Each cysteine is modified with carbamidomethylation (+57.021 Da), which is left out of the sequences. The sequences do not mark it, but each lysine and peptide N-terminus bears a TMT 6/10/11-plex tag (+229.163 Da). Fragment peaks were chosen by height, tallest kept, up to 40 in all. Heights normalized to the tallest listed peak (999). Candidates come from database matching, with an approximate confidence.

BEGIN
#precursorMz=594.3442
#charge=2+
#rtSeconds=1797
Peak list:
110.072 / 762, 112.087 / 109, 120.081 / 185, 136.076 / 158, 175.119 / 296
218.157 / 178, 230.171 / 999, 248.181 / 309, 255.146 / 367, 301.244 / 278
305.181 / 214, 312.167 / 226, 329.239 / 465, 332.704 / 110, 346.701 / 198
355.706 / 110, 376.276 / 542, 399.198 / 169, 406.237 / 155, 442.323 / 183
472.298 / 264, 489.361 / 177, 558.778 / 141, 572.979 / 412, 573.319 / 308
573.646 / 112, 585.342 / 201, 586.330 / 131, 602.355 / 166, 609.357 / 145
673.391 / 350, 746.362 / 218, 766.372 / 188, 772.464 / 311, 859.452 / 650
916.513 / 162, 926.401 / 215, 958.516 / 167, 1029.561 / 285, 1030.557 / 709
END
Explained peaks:
175.119,y1 +R
586.330,y6
746.362,y7 +C
859.452,y8 +L
329.239,b1 +V
442.323,b2 +L
602.355,b3 +C
673.391,b4 +A
772.464,b5 +V
916.513,b7 +SG
255.146,y2-17
312.167,y3-17
399.198,y4-17
301.244,a1
585.342,precursor-18^2
112.087,imm R-17
230.171,tag ion
Sequence: VLCAVSGPR
Reliability: 0.99
Other possibilities: none found
PTMs: only the fixed ones
Theoretical neutral mass: 1186.6695 Da
Share of listed intensity explained: 47%
Cleavages seen: 7 of 8
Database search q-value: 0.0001
Residues whose order the peaks leave open: S6-G7

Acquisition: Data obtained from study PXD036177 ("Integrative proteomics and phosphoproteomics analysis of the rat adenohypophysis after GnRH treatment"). Species of origin: Rattus norvegicus. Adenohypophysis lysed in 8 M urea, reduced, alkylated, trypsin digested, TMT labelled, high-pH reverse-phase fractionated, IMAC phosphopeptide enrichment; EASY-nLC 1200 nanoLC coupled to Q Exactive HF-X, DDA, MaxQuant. Conditions of this sample: material: adenohypophysis; multiplexed conditions: negative control and GnRH (gonadorelin) treated. For digestion, trypsin was used. The data were collected using HCD fragmentation.